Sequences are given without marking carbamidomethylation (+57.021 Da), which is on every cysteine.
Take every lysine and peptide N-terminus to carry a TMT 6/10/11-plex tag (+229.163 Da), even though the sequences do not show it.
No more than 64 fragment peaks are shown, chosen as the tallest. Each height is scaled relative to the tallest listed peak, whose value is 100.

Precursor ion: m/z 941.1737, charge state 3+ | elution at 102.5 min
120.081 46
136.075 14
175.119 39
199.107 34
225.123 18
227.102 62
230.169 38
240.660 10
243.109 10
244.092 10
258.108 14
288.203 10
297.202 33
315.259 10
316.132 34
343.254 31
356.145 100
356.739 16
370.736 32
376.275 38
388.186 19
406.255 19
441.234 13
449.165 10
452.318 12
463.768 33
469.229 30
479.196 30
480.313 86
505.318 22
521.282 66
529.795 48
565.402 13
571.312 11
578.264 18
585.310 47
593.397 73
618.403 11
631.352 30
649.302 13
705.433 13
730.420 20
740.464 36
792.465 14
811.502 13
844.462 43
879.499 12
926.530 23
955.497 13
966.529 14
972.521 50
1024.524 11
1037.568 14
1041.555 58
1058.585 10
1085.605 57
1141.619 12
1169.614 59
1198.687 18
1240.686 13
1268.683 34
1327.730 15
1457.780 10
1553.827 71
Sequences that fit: {"LHLFADDQVPEEILQNVTNQIR": "99%"}
Calculated monoisotopic mass: 2820.4973 Da; Intensity explained: 77%; Backbone bonds with an ion: 18 of 21; Source protein: Large ribosomal subunit protein uL13m (mRpL13, Q9VJ38); Organism: Drosophila melanogaster; Measured neutral mass: 2820.499 Da
Peak labels: 120.08: imm. F, 175.12: y1+, 199.11: int PE-CO, 227.10: int PE, 230.17: intact tag, 240.66: b2++, 243.11: int QN, 244.09: int DQ, 288.20: y2+, 297.20: b3++, 315.26: a1+, 343.25: b1+, 356.15: int PEE, 370.74: b4++, 406.26: b5++, 449.17: int FADD, 452.32: a2+, 463.77: b6++, 469.23: int PEEI, 480.31: b2+, 521.28: b7++, 565.40: a3+, 585.31: b8++, 593.40: b3+, 631.35: y5+, 730.42: y6+, 740.46: b4+, 811.50: b5+, 844.46: y7+, 926.53: b6+, 955.50: y8-NH3+, 972.52: y8+, 1041.56: b7+, 1085.61: y9+, 1141.62: a8+, 1169.61: b8+, 1198.69: y10+, 1240.69: a9+, 1268.68: b9+, 1327.73: y11+, 1553.83: y13+

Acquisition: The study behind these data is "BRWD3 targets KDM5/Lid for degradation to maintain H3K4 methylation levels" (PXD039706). Derived from Drosophila melanogaster. Experimental condition: material: embryos; time: 18-24 h after egg laying; extract: anti-HA immunoprecipitation; mixed conditions: BRWD3-HA IP and Oregon-R control IP, 3 replicates each. The peptides result from digestion with trypsin. Fragmentation was carried out by HCD, with Orbitrap Fusion as the instrument.